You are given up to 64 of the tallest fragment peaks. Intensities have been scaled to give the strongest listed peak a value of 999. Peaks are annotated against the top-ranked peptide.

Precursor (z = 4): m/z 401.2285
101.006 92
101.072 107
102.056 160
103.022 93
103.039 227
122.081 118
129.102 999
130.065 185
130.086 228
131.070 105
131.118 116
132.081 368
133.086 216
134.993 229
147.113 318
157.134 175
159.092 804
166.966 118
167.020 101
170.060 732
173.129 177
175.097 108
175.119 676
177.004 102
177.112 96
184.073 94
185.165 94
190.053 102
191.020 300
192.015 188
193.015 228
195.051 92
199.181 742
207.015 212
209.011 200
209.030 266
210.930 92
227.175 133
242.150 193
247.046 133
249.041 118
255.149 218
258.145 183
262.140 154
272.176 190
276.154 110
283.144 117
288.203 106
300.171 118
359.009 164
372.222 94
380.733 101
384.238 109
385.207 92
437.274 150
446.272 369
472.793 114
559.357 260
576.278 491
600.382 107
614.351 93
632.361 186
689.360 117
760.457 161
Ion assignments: y1 (147.11); y2 (276.15); y5 (632.36); y6 (760.46); y6^2 (380.73); y7^2 (437.27); y8^2 (472.79); b2 (300.17); y1-H2O (129.10); y1-NH3 (130.09); y2-H2O (258.15); y5-H2O (614.35); y6-NH3^2 (372.22); a2 (272.18); immonium Q (101.07); immonium E (102.06); immonium W (159.09)
Hits:
1) WLQETALKDKIEK - 99%
Intensity explained: 30%
Bond coverage: 7 of 12
Residues whose order the peaks leave open: W1-L2, Q3-T5, D9-I11

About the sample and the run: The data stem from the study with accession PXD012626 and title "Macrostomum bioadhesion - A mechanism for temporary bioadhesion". The sample material stems from Macrostomum lignano. Experimental condition: strain: DV1. The digestion used trypsin. Mass spectrometer Q Exactive, fragmentation HCD.